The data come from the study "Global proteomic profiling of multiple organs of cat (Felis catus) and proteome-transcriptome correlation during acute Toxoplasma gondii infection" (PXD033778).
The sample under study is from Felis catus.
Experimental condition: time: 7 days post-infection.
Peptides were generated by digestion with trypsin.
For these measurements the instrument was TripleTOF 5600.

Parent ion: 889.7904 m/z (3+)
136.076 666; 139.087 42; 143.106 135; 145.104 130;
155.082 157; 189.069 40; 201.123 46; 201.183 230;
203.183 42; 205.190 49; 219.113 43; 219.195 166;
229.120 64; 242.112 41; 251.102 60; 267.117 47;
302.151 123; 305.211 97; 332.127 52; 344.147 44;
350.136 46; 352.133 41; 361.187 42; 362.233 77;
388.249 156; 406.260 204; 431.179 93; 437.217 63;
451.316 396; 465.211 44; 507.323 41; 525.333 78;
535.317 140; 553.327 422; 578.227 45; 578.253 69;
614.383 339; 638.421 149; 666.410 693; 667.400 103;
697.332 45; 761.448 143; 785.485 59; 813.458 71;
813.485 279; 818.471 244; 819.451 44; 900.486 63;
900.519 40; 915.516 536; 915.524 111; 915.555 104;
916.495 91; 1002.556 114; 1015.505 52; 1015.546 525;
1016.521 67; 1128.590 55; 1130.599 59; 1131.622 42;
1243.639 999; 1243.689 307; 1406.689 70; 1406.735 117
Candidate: (+304.21)-TFIFSDLDYMGASPGFYK(+304.21)
Assignment confidence: 0.99
Not ruled out: none
Formula: C112[13C]14H183N25[15N]2O34S; Explained intensity: 69%; Bonds covered: 15 of 17; Protein match: Tryptophan--tRNA ligase, cytoplasmic (WARS1, A0ABI7XNA1); Location: 237-254; Neutral mass: 2666.349 Da; Stretches of unproven order: L7-D8, G11-A12
Fragment matches: 136.076 [imm Y] | 155.082 [internal PG] | 189.069 [internal MG] | 201.123 [internal DL-28] | 229.120 [internal DL] | 242.112 [internal SPG] | 302.151 [internal PGF] | 305.211 [tag ion] | 332.127 [internal FSD-18] | 344.147 [internal DLD] | 350.136 [internal FSD] | 352.133 [internal YMG] | 406.260 [b1] | 431.179 [internal SDLD] | 451.316 [y1] | 465.211 [internal PGFY] | 525.333 [a2] | 535.317 [b2-18] | 553.327 [b2] | 614.383 [y2] | 638.421 [a3] | 666.410 [b3] | 761.448 [y3] | 785.485 [a4] | 813.485 [b4] | 818.471 [y4] | 900.519 [b5] | 915.524 [y5] | 1002.556 [y6] | 1015.546 [b6] | 1130.599 [y8] | 1243.639 [b8] | 1406.689 [y10-18] | 1406.735 [b9]